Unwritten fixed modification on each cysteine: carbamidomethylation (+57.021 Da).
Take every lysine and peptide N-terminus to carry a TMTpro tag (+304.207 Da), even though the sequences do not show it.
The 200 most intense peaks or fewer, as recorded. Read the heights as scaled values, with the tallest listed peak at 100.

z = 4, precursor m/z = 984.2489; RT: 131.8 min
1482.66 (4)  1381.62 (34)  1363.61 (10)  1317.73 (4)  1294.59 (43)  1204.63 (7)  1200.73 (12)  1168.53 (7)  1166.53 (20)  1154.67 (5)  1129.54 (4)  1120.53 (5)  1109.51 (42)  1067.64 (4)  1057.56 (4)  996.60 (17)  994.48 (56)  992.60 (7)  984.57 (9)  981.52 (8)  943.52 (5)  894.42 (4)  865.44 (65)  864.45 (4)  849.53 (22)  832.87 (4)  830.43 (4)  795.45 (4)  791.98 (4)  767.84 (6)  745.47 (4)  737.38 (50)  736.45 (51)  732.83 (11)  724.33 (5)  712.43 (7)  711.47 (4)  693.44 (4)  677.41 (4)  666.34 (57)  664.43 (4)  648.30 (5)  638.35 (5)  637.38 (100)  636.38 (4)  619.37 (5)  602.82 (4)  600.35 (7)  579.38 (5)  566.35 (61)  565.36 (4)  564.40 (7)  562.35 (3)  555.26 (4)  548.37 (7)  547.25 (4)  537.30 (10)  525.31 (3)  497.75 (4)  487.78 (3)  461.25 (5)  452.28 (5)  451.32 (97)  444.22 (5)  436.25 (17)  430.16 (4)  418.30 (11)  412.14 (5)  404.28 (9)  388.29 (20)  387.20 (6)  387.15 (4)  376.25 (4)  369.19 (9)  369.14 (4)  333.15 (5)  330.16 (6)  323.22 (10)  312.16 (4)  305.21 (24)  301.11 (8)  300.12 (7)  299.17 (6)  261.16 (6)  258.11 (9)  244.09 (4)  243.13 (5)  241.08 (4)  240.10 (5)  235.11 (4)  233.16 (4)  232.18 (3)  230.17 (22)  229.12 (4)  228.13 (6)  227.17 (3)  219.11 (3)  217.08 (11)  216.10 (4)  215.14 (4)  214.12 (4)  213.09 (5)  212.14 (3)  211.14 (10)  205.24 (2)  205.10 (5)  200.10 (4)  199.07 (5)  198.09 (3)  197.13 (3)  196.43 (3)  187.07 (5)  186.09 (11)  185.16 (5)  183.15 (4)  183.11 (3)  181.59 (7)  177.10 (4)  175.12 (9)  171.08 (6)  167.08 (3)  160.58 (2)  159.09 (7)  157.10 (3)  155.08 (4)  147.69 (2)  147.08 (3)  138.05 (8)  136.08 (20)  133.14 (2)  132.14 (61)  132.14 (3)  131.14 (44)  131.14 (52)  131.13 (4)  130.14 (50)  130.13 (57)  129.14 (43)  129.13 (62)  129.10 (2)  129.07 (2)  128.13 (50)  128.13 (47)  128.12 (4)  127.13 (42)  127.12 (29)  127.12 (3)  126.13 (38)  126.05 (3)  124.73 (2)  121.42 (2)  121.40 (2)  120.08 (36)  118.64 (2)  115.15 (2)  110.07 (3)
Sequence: MTEAQEDGQSTSELIGQFGVGFYSAFLVADK - 99%
Mods: only the fixed ones; Calculated mass: 3932.9639 Da; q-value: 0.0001; From protein: Endoplasmin (Hsp90b1, P08113); Position in protein: 178-208; Precursor neutral mass: 3932.966 Da; Stretches of unproven order: S12-F22
Peak assignments:
451.32	y1
566.35	y2
637.38	y3
736.45	y4
849.53	y5
996.60	y6
1067.64	y7
1154.67	y8
1317.73	y9
436.25	b1
537.30	b2
666.34	b3
737.38	b4
865.44	b5
994.48	b6
1109.51	b7
1166.53	b8
1294.59	b9
1381.62	b10
1482.66	b11
619.37	y3-H2O
1363.61	b10-H2O
638.35	a3
129.10	int. GV-CO
157.10	int. GV
177.10	int. FG-CO
186.09	int. GQ
187.07	int. AD
198.09	int. QS-H2O
199.07	int. SE-H2O
200.10	int. AQ
205.10	int. FG
214.12	int. GVG
215.14	int. EL-CO
216.10	int. QS
217.08	int. SE
219.11	int. AF
227.17	int. LI
233.16	int. FL-CO
240.10	int. QE-H2O
243.13	int. EL
258.11	int. QE
261.16	int. FL
299.17	int. IGQ
301.11	int. DGQ
312.16	int. SEL-H2O
330.16	int. SEL
333.15	int. GQF
430.16	int. QEDG
120.08	immonium F
136.08	immonium Y
305.21	tag ion
126.13	tag reporter
127.12	tag reporter
127.12	tag reporter
127.13	tag reporter
128.12	tag reporter
128.13	tag reporter
128.13	tag reporter
129.13	tag reporter
129.14	tag reporter
130.13	tag reporter
130.14	tag reporter
131.13	tag reporter
131.14	tag reporter
131.14	tag reporter
132.14	tag reporter
132.14	tag reporter
133.14	tag reporter

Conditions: Sample source (organism): Mus musculus. Sample details: material: chondrocytes; extract: total protein (unenriched); fraction: 11. Peptides were produced with trypsin as the protease. The instrument used was Orbitrap Fusion Lumos.